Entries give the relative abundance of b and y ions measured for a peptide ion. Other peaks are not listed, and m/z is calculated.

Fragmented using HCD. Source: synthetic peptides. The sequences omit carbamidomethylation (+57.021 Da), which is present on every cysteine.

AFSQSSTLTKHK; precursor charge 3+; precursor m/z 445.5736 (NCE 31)
147.113 : 230 [y1] | 219.113 : 290 [b2] | 284.172 : 290 [y2] | 306.145 : 40 [b3]
364.227 : 20 [y6(2+)] | 407.743 : 40 [y7(2+)] | 412.267 : 80 [y3] | 451.259 : 210 [y8(2+)]
513.314 : 190 [y4] | 515.288 : 120 [y9(2+)] | 558.804 : 999 [y10(2+)] | 594.804 : 20 [b11(2+)]
626.398 : 130 [y5] | 632.338 : 150 [y11(2+)] | 727.446 : 170 [y6] | 814.478 : 200 [y7]
901.510 : 599 [y8] | 1029.569 : 20 [y9]

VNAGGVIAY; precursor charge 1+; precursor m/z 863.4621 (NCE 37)
182.081 : 102 [y1] | 214.119 : 999 [b2] | 253.118 : 141 [y2] | 285.156 : 871 [b3]
342.177 : 77 [b4] | 366.202 : 26 [y3] | 399.199 : 871 [b5] | 498.267 : 205 [b6]
611.351 : 26 [b7]

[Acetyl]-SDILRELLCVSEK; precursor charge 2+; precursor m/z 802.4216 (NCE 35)
147.113 : 679 [y1] | 245.077 : 10 [b2] | 276.155 : 320 [y2] | 358.161 : 290 [b3]
363.187 : 999 [y3] | 378.698 : 30 [b6(2+)] | 435.240 : 100 [b7(2+)] | 462.256 : 250 [y4]
471.245 : 90 [b4] | 491.782 : 80 [b8(2+)] | 567.303 : 10 [y9(2+)] | 571.797 : 30 [b9(2+)]
622.286 : 280 [y5] | 623.845 : 30 [y10(2+)] | 627.346 : 100 [b5] | 664.848 : 30 [b11(2+)]
680.387 : 300 [y11(2+)] | 735.371 : 100 [y6] | 737.900 : 30 [y12(2+)] | 756.389 : 230 [b6]
848.455 : 50 [y7] | 869.473 : 360 [b7] | 977.497 : 50 [y8] | 982.557 : 639 [b8]
1133.598 : 30 [y9] | 1142.587 : 400 [b9] | 1241.656 : 220 [b10] | 1246.682 : 40 [y10]
1328.688 : 180 [b11] | 1457.730 : 190 [b12] | 1474.793 : 20 [y12]